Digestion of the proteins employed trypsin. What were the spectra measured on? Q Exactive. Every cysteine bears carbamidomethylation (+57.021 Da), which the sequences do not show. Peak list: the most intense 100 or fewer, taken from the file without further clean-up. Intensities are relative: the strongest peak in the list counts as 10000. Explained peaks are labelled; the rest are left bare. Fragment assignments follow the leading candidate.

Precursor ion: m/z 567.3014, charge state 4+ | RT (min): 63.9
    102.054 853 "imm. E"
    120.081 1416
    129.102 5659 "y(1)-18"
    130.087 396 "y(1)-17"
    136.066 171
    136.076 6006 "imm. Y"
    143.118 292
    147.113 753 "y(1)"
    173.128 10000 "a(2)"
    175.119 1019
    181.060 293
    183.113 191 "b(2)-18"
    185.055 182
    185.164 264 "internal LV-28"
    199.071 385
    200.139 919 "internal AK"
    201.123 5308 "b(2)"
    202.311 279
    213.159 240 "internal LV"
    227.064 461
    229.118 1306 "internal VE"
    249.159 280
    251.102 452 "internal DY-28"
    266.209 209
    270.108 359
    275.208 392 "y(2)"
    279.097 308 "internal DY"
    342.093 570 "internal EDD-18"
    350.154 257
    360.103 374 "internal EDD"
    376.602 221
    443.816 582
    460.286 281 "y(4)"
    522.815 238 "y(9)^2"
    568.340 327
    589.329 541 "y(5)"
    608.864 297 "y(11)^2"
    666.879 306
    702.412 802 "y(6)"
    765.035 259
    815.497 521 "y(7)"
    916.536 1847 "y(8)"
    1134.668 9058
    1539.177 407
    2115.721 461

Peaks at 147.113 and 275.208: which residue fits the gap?
A gap of 128.095 fits lysine (K), residue mass 128.095.

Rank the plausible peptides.
SLVEDDYLDTAKTLLENAKK (prob. 99%)

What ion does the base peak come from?
At m/z 173.128: a(2), corresponding to the first 2 residues (SL), charge 1+, minus CO.

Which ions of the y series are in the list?
y1, y2, y4, y5, y6, y7, y8, y9 and y11.